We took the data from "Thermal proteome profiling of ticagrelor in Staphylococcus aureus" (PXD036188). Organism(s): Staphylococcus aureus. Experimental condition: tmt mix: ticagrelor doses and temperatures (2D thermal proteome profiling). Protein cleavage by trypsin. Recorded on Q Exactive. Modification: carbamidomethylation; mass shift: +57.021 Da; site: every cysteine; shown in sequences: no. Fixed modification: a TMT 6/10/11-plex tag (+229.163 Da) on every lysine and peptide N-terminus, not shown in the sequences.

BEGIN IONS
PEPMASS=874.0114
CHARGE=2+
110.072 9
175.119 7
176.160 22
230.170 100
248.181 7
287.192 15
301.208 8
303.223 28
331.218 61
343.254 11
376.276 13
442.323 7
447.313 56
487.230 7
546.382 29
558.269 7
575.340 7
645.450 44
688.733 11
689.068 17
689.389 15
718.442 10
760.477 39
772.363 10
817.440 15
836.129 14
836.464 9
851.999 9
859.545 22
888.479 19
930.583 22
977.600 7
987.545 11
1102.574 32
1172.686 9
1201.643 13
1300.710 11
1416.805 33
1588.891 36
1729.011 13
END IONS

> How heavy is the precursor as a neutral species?
Multiplying (m/z − 1.00728) by 2 gives a neutral mass of 1746.008 Da.

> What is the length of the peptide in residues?
The peptide has 12 residues.

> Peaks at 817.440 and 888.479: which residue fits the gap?
Spacing 71.039 -> alanine (A), residue mass 71.037.

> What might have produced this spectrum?
TPFNQAVDVVKA
How sure: very strong, 99%

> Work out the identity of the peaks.
230.170 tag ion; 303.223 a1; 331.218 b1; 447.313 y2; 487.230 internal PFNQ; 546.382 y3; 558.269 internal PFNQA; 575.340 b3; 645.450 y4; 689.389 b4; 760.477 y5; 817.440 b5; 859.545 y6; 888.479 b6; 930.583 y7; 987.545 b7; 1102.574 b8; 1172.686 y9; 1201.643 b9; 1300.710 b10; 1416.805 y11

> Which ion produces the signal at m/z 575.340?
m/z 575.340 represents b3, namely the first 3 residues (TPF), charge 1+.

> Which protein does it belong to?
Alcohol dehydrogenase (adh, Q99W07), residues 242 to 253.